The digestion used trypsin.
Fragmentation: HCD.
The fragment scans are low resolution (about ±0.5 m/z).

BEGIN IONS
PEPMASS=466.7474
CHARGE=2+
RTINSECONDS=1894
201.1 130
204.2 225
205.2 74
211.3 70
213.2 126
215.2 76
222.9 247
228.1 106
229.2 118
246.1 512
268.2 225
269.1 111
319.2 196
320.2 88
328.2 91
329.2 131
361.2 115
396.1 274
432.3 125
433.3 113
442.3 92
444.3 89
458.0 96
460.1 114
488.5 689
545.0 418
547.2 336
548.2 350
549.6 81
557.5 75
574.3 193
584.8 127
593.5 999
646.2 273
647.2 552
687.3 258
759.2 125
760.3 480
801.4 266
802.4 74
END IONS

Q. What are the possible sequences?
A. MNINVDVK
Estimated confidence: 99%
Alternatives: none in contention

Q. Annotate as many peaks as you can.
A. 246.1 (y2), 801.4 (y7), 687.3 (y6), 574.3 (y5), 229.2 (y2-NH3 or b2-NH3), 361.2 (y3), 460.1 (y4), 228.1 (y2-H2O or b2-H2O), 458.0 (prec-H2O^2), 442.3 (y4-H2O), 802.4 (y7 isotope)

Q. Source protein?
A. Anti-sigma-B factor antagonist (rsbV, P17903), residues 1 to 8.